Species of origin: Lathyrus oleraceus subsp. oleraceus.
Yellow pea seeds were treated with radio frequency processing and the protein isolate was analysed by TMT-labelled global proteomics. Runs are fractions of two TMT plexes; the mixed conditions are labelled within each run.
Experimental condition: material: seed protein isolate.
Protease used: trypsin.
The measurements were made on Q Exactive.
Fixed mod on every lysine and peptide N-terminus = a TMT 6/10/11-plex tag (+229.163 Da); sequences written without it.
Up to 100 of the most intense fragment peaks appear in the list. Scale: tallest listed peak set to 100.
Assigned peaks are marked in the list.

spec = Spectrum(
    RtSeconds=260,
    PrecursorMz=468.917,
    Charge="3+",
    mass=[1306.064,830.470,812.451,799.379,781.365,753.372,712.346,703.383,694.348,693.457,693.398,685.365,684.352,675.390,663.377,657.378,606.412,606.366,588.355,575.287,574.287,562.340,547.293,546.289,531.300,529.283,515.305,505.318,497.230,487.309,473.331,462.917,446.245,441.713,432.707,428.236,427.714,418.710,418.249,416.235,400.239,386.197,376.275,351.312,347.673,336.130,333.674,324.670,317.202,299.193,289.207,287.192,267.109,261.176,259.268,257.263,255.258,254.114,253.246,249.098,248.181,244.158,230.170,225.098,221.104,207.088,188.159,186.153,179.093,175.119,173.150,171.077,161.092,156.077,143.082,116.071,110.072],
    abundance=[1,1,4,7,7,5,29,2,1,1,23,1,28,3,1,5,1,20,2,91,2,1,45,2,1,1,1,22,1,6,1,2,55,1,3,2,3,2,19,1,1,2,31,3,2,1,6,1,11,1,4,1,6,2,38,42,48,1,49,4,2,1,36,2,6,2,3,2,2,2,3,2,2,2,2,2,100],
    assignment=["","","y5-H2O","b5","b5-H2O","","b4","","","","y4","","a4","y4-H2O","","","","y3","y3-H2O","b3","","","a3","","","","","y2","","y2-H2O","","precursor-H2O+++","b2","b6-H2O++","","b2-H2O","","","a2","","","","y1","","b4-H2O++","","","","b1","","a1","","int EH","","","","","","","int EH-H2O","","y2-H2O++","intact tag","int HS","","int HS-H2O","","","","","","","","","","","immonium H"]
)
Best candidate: SEEHSTEK
Estimated confidence: firm, 99%
PTMs: only the fixed ones
Elemental formula: C53[13C]8H99N13[15N]2O22
Monoisotopic mass: 1403.7298 Da
Bonds covered: 7 of 7
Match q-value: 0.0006
Protein match: Cupin type-1 domain-containing protein (KIW84_024656, A0A9D5BCZ9)
Position in protein: 33-40
Organism: Pisum sativum
Precursor neutral mass: 1403.729 Da
Peptide ends: one end was not made by the enzyme